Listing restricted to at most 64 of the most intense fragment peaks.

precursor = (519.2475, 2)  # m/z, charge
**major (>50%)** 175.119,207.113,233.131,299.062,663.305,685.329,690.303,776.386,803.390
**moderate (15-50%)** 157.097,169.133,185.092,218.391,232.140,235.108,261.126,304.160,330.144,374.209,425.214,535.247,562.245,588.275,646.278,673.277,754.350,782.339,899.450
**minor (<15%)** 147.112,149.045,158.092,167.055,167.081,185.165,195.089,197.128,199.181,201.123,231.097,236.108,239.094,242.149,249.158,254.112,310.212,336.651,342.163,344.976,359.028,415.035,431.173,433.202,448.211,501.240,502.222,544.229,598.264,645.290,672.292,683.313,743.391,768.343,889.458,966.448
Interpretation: AYLQEEER (99%)
Modified residues: none
Calculated monoisotopic mass: 1036.4825 Da
Precursor mass error: -2.0 ppm
Share of listed intensity explained: 31%
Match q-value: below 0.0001
Protein: Inositol 1,4,5-trisphosphate-gated calcium channel ITPR3 (ITPR3, Q14573)
Protein positions: 2032-2039
Organism: Homo sapiens
Residues whose order the peaks leave open: none
Interpreted peaks:
175.12: y1
304.16: y2
433.20: y3
562.25: y4
690.30: y5
803.39: y6
966.45: y7
235.11: b2
158.09: y1-NH3
544.23: y4-H2O
672.29: y5-H2O
673.28: y5-NH3
336.65: y5-H2O++
207.11: a2

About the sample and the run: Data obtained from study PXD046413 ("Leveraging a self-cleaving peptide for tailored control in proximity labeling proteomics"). In terms of species, the sample is from Homo sapiens. Recorded for this sample: material: cells; extract: streptavidin pull-down of biotinylated proteins. Digestion: trypsin. MS/MS acquired on Q Exactive HF. Note that fragments of known charge are reported as if singly charged.